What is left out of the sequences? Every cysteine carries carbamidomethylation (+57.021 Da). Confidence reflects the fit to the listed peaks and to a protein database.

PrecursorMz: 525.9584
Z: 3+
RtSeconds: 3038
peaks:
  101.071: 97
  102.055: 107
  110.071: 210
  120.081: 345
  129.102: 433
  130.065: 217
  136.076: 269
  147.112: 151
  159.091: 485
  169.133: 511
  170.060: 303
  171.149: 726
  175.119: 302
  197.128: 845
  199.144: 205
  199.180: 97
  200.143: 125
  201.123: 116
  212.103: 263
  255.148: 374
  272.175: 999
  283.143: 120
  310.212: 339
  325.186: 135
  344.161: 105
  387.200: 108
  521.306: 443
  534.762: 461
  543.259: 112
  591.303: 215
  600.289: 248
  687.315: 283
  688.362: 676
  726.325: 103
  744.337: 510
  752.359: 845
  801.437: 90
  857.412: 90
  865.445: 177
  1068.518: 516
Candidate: VVPVLPNIGSGGSSHR (confidence 0.99)
PTMs: none
Molecular formula: C68H114N22O21
Taxon: Homo sapiens
Assignments:
- a2, 171.149
- y11, 1068.518
- y8, 744.337
- y11++, 534.762
- PVLPN internal, 521.306
- PVL internal, 310.212
- y1, 175.119
- y7, 687.315
- y6, 600.289
- y12++, 591.303
- imm(H), 110.071
- b2, 199.144
- LPN internal, 325.186
- y5, 543.259
- y7++, 344.161
- y8-H2O, 726.325

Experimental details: The sample was sourced from Homo sapiens. Proteins were cut into peptides with trypsin. Fragmentation = HCD.